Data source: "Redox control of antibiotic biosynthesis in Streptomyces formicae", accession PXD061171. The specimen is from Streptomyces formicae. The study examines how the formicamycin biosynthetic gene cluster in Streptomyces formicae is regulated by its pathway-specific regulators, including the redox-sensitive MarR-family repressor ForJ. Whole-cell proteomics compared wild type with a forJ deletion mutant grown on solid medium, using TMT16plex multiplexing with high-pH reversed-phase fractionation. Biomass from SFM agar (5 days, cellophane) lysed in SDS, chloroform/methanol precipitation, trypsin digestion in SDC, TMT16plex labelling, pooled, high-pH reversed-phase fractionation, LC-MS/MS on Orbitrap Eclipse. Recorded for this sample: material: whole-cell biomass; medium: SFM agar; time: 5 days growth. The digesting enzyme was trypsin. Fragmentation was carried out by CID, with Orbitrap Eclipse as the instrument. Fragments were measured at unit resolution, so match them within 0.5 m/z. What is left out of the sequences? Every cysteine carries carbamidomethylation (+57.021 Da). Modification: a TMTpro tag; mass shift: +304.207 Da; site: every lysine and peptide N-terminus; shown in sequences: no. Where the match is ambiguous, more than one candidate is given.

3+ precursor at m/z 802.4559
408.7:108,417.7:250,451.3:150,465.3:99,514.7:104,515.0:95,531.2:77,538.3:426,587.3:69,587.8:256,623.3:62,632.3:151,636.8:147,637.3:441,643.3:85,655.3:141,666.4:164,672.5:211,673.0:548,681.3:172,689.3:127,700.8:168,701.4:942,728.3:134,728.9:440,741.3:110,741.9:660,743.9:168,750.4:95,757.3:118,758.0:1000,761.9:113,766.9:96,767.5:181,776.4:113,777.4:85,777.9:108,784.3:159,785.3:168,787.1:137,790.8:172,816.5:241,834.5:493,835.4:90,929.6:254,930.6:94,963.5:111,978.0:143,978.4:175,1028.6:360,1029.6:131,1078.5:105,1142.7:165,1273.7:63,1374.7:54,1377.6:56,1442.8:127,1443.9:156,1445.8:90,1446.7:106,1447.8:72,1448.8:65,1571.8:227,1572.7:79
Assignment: VVELALVNGQDEPAQSK
Match probability: 99%
Molecular formula: C93[13C]14H179N23[15N]4O34 | Theoretical neutral mass: 2404.3459 Da | Explained intensity: 31% | Observed mass: 2404.346 Da | Order not fixed by the main ion series: V1-A5, G9-Q10, P13-A14
Marked peaks: 451.3 = y1; 515.0 = b7++; 538.3 = y2; 623.3 = y9-H2O++; 632.3 = b3 or y9++; 666.4 = y3; 689.3 = y10++; 816.5 = b5; 834.5 = y5; 835.4 = y5 13C; 929.6 = b6; 930.6 = b6 13C; 963.5 = y6; 978.0 = b16++; 1028.6 = b7; 1029.6 = b7 13C; 1078.5 = y7; 1142.7 = b8; 1377.6 = y10; 1442.8 = b11; 1571.8 = b12; 1572.7 = b12 13C